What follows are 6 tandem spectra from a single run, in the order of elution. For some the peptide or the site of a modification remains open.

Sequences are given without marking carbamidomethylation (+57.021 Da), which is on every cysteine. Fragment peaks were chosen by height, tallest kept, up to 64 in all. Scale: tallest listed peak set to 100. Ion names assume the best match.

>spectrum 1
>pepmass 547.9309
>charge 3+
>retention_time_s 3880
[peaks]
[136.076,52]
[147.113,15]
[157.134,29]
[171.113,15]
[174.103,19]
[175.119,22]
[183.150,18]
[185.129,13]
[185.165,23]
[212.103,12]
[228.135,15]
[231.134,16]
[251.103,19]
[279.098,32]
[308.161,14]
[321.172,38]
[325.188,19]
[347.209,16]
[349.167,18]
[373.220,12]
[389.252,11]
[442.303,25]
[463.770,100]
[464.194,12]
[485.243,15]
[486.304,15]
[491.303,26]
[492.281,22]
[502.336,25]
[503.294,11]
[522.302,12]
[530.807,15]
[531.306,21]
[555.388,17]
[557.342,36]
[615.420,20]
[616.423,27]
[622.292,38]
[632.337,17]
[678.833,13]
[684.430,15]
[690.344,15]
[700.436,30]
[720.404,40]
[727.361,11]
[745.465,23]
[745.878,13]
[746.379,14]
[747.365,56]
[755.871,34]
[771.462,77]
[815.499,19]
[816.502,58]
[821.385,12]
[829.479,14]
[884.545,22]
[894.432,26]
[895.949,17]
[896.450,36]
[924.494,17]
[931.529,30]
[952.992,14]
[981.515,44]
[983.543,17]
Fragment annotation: {"y1 +R": 175.119, "y6": 690.344, "y11²⁺": 622.292, "y12²⁺ +I": 678.833, "y13²⁺ +P": 727.361, "y13³⁺": 485.243, "y14²⁺ +G": 755.871, "y14-NH3²⁺": 747.365}
Shortlist: {"MGPIGLDHMAS(+27.99)SIER": "speculative", "MGPIGLDHMASS(+27.99)IER": "speculative"}
The fragments leave the site open.

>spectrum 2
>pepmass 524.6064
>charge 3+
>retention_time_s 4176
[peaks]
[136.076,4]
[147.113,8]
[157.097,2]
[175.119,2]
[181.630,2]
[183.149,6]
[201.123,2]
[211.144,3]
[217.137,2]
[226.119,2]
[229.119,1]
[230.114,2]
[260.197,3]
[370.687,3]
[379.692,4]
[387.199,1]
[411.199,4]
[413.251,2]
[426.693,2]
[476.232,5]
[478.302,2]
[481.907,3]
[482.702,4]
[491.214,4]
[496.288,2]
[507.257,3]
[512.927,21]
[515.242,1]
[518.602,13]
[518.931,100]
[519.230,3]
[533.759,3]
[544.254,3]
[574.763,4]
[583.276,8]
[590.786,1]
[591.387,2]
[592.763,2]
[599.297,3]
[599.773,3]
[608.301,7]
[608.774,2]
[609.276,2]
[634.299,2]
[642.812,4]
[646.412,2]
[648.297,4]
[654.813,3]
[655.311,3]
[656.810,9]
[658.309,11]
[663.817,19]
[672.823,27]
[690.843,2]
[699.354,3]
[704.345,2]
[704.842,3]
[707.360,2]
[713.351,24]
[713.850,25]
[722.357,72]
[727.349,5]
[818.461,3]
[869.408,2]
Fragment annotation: {"y1 +K": 147.113, "y2 +L": 260.197, "y4 +AF": 478.302, "y5 +I": 591.387, "y6²⁺ +E(+37.95)": 379.692, "y10²⁺": 608.301, "y11²⁺ +E": 672.823, "y12²⁺ +V": 722.357, "y12³⁺": 481.907, "b8²⁺": 491.214, "b10²⁺ +IA": 583.276, "b11²⁺ +F": 656.810, "b12²⁺ +L": 713.351, "y6-H2O²⁺": 370.687, "y7-H2O": 869.408, "y10-H2O²⁺": 599.297, "y11-H2O²⁺": 663.817, "y12-NH3²⁺": 713.850, "b2-NH3": 211.144, "b8-NH3²⁺": 482.702, "b10-NH3²⁺": 574.763, "b11-NH3²⁺": 648.297, "b12-H2O²⁺": 704.345, "b12-NH3²⁺": 704.842, "precursor-H2O³⁺": 518.602, "precursor-NH3³⁺": 518.931, "SL internal": 201.123, "VE internal": 229.119}
Shortlist: {"KVESLQEEIAFLK + a calcium ion in place of two protons (+37.947 Da) (site open)": "good"}
Protein: Vimentin (VIM, P48670)
Protein positions: 205-217

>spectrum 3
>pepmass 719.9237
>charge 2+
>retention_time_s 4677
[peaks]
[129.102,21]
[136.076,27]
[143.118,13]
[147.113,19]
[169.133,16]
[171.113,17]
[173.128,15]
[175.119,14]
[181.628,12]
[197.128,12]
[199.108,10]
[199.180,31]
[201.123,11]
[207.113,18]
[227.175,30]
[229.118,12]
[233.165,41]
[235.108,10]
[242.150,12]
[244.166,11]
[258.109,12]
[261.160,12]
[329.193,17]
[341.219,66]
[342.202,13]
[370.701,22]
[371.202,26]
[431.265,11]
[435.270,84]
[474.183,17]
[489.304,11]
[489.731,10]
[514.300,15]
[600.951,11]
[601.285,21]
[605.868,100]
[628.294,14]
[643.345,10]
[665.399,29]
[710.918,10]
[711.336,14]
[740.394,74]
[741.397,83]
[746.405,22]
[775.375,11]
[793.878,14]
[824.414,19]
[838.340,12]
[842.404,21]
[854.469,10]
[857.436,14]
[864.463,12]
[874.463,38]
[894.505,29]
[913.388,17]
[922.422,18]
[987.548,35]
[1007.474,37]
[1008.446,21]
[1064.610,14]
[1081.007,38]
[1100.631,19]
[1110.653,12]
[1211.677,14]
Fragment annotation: {"y1 +K": 147.113, "y2 +P": 244.166, "y3 +P": 341.219, "y6 +PQV": 665.399, "y8 +TQ": 894.505, "y10 +GI": 1064.610, "y11 +F": 1211.677, "b2 +LL": 227.175, "b4 +FG": 431.265, "y1-H2O": 129.102, "a2": 199.180, "precursor-NH3²⁺": 710.918}
Shortlist: {"LLFGITQPQVPPK at M+1": "good"}
Theoretical neutral mass: 1436.8391 Da
Backbone bonds with an ion: 8 of 12

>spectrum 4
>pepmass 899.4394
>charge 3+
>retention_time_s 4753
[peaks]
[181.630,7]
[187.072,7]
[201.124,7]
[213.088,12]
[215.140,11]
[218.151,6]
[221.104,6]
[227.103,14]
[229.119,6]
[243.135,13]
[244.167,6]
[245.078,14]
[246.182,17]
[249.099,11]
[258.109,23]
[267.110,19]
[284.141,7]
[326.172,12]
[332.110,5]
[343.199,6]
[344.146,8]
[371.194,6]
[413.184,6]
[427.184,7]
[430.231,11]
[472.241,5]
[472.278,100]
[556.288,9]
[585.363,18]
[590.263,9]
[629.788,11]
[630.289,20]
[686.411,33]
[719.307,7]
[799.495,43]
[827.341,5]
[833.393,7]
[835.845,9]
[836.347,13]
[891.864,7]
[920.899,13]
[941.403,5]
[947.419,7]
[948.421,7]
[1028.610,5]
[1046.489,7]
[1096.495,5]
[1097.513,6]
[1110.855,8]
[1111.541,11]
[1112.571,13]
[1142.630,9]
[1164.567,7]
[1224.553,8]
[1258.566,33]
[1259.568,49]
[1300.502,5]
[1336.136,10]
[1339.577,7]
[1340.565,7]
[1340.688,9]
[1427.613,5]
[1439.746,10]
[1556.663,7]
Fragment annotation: {"y2 +AK": 218.151, "y4 +PD": 430.231, "y5 +C": 590.263, "y6 +E": 719.307, "y8 +DL": 947.419, "y9 +V": 1046.489, "y11 +PD": 1258.566, "y11²⁺": 629.788, "b2 +LE": 243.135, "b11²⁺": 556.288, "y2-NH3": 201.124, "a2": 215.140, "y8+i": 948.421, "y11+i": 1259.568}
Shortlist: {"LEGDLKGPSVDVEVPDVDLECPDAK": "fair"}

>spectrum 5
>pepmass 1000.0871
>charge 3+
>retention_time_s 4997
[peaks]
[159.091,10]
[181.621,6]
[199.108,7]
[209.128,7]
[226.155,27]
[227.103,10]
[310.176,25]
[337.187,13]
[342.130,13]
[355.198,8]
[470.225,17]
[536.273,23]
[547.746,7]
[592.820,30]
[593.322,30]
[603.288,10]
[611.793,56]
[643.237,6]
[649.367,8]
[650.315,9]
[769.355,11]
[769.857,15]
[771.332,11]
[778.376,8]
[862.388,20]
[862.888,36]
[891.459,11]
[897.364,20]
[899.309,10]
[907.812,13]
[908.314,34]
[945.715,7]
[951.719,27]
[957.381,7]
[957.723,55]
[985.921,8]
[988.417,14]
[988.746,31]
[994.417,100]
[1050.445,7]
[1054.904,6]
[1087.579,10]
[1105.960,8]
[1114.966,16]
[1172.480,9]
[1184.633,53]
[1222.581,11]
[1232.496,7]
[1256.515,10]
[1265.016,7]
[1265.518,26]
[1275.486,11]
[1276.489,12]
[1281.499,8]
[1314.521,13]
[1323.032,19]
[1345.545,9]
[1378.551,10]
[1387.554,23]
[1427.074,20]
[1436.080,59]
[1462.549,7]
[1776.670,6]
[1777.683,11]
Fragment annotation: {"y2 +YK": 310.176, "y4 +PE": 536.273, "y5 +N": 650.315, "y6 +Q": 778.376, "y7 +I": 891.459, "y9 +PV": 1087.579, "y10 +P": 1184.633, "y10²⁺": 592.820, "y12²⁺ +WE(+37.95)": 769.355, "y14²⁺ +GE": 862.388, "y20²⁺": 1265.016, "b2 +KP": 226.155, "b3 +E": 355.198, "b4 +D": 470.225, "b6 +WD": 771.332, "b10": 1275.486, "b14²⁺": 907.812, "y18-NH3²⁺": 1105.960, "y20-NH3²⁺": 1256.515, "y23-NH3²⁺": 1427.074, "b2-NH3": 209.128, "b3-H2O": 337.187, "b4-NH3²⁺": 227.103, "precursor-NH3³⁺": 994.417, "PED internal": 342.130, "PEDWD internal": 643.237, "PPVIQN internal": 649.367, "immonium W": 159.091, "y10²⁺+i": 593.322, "y12²⁺+i": 769.857, "y14²⁺+i": 862.888, "b10+i": 1276.489}
Shortlist: {"KPEDWDEEMDGEWEPPVIQNPEYK with a calcium ion in place of two protons (+37.947 Da); the site is not settled": "good"}

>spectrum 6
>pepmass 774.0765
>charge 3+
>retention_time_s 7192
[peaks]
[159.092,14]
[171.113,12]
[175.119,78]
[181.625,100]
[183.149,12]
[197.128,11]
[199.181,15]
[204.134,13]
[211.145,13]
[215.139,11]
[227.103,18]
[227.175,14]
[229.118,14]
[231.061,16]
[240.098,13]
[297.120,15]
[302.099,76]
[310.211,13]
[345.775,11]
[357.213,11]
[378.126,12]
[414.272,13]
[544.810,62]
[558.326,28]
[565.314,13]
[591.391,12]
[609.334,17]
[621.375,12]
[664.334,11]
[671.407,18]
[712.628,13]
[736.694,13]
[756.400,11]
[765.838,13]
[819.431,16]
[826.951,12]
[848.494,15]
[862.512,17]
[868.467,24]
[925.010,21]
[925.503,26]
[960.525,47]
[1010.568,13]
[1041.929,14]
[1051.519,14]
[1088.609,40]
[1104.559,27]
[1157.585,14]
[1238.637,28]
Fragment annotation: {"y2 +GK": 204.134, "y4 +PI": 414.272, "y6 +GS": 558.326, "y7 +L": 671.407, "y12": 1238.637, "y17²⁺": 868.467, "y18²⁺ +L": 925.010, "y19²⁺ +A": 960.525, "b2 +DD": 231.061, "b3 +A": 302.099, "VLGS internal": 357.213}
Shortlist: {"DDAVALVDVIAPSDFVLGSPIGK, carrying a sodium ion in place of a proton (+21.982 Da) at an undetermined site": "tentative"}

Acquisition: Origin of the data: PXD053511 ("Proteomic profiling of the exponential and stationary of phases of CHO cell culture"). Source organism: Cricetulus griseus. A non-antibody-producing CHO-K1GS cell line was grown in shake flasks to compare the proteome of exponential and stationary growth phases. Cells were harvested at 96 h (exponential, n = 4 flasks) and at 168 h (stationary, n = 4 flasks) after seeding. Conditions of this sample: strain: CHO-K1GS (non-antibody producing); material: cell pellet; medium: CD FortiCHO with 4 mM L-glutamine; treatment: cycloheximide before harvest; dose: 100 µg/ml for 5 min; time: 96 h (exponential phase). Protein digestion was performed with trypsin. Mass spectrometer: Orbitrap Eclipse. Fragmentation method: HCD.